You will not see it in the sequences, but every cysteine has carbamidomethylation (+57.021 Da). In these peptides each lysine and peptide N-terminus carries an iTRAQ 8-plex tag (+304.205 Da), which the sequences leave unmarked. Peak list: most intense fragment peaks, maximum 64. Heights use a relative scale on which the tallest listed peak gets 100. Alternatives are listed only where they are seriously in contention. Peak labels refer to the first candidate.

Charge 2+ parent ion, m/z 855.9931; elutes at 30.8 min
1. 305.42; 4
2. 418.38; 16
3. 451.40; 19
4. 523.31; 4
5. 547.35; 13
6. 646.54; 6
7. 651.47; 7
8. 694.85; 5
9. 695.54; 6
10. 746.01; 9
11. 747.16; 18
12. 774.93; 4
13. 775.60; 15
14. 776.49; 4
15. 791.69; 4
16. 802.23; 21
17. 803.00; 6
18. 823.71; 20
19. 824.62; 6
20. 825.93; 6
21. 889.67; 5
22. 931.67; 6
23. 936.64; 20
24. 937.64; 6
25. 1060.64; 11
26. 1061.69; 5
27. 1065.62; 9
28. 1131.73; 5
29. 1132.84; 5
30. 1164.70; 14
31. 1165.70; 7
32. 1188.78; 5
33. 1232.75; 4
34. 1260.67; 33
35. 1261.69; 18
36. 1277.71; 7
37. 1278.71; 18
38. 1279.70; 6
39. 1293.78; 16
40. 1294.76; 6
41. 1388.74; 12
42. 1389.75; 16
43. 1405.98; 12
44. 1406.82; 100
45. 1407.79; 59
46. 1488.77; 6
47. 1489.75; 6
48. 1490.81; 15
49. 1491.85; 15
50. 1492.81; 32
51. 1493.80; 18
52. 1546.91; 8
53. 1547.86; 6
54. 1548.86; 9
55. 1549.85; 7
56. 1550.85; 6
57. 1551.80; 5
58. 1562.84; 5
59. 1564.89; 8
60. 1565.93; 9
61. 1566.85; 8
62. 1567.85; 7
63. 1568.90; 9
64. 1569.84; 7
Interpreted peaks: 418.38 = b1+ | 451.40 = y1+ | 547.35 = b2+ | 646.54 = b3+ | 651.47 = y3+ | 775.60 = b4+ | 776.49 = b4+ 13C | 931.67 = b5+ | 936.64 = y5+ | 937.64 = y5+ 13C | 1060.64 = b6+ | 1061.69 = b6+ 13C | 1065.62 = y6+ | 1131.73 = b7+ | 1164.70 = y7+ | 1165.70 = y7+ 13C | 1232.75 = a8+ | 1260.67 = b8+ | 1261.69 = b8+ 13C | 1293.78 = y8+ | 1294.76 = y8+ 13C
ID: LEVEREAEK
Certainty: 99%
Formula: C60[13C]14H127N19[15N]2O24 | Theoretical neutral mass: 1709.9773 Da | Error: -3.3 ppm | Cleavages seen: 8 of 8 | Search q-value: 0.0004 | Order taken from the database: none

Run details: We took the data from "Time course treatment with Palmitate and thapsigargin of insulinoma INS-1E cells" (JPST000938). The biological source of the sample is Rattus rattus. Recorded for this sample: material: INS-1E insulinoma cells; strain: INS-1E. The protease used was trypsin. The fragmentation method was CID, and the measurements were made on LTQ Orbitrap Velos. MS2 resolution: low (0.5 m/z tolerance).